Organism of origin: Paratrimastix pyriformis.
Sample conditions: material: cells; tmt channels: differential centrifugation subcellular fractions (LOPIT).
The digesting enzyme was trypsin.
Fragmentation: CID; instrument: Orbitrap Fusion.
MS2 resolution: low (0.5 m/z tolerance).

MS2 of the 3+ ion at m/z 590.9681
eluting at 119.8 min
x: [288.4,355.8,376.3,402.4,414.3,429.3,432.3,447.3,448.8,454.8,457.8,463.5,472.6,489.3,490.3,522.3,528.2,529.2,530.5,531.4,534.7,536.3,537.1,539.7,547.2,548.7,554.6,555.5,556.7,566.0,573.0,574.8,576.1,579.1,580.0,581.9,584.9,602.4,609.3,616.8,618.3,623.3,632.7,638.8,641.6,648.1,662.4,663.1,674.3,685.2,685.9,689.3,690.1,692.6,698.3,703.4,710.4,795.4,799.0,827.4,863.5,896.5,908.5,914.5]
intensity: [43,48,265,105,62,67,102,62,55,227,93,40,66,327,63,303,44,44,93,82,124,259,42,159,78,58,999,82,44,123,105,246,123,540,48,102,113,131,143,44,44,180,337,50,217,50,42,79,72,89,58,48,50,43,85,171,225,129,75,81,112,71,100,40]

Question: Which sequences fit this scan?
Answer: (tmt)-ESSDFLC(cam)TLSNIR, 0.99

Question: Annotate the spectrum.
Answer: 402.4 y3 | 432.3 y7++ | 454.8 b6++ | 489.3 y4 | 490.3 y4 M+1 | 534.7 b7++ | 602.4 y5 | 703.4 y6 | 795.4 b5 | 799.0 b12++ | 863.5 y7 | 908.5 b6

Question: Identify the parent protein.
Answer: Small ribosomal subunit protein uS2 (PAPYR_6278, A0ABQ8UFG5), residues 117 to 129.

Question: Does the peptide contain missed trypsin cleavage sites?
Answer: None present.

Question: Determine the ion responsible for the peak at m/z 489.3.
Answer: The signal at m/z 489.3 corresponds to y4, namely the last 4 residues (SNIR), charge 1+.